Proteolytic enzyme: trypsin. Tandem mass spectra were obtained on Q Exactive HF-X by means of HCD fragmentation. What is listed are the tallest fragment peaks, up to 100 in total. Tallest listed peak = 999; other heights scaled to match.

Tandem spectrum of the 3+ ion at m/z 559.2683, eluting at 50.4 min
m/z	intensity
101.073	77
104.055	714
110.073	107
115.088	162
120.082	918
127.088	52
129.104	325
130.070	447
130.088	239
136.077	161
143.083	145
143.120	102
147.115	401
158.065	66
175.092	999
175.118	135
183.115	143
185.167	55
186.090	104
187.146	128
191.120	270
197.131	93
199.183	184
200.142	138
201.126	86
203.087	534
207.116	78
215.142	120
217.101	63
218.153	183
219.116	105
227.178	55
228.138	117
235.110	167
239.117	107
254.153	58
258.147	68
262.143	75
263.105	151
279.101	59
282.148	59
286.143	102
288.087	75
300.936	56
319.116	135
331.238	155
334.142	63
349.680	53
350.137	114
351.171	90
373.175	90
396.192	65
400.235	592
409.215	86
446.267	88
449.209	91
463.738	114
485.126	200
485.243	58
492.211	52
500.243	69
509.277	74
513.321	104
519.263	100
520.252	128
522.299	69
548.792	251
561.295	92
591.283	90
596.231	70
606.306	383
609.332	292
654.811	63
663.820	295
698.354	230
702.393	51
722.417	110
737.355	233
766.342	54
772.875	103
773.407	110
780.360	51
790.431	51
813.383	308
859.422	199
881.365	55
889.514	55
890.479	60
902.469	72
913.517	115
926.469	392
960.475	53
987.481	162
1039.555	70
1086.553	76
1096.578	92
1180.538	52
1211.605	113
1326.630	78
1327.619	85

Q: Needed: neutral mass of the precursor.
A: 1674.783 Da; that is (m/z − 1.00728) times 3.

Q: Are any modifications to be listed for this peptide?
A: Yes, it carries deamidation on N5.

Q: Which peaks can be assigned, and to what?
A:
- y1, 147.115
- y2, 218.153
- y3, 331.238
- y4, 446.267
- y5, 561.295
- y6, 698.354
- y6^2, 349.680
- y7, 813.383
- y8, 926.469
- y8^2, 463.738
- y9, 1039.555
- y10, 1096.578
- y10^2, 548.792
- y11, 1211.605
- y11^2, 606.306
- y12, 1326.630
- y12^2, 663.820
- y13^2, 737.355
- y14^2, 772.875
- b2, 203.087
- y1-H2O, 129.104
- y1-NH3, 130.088
- y2-H2O, 200.142
- y2-NH3, 201.126
- y12-H2O^2, 654.811
- a2, 175.092
- int AF-CO, 191.120
- int IL-CO, 199.183
- int AF, 219.116
- int IL, 227.178
- int FD-CO, 235.110
- int FD, 263.105
- int N[+0.9840]GI, 286.143
- int DN[+0.9840]G, 288.087
- int AFD, 334.142
- immonium M, 104.055
- immonium H, 110.073
- immonium F, 120.082

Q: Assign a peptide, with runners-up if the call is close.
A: MAFDN[+0.9840]GILDHDDLAK
How sure: secure

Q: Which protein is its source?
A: Uncharacterized protein (C122C_1866, A0ABP2AZ52, Leuconostoc gasicomitatum), residues 13 to 27.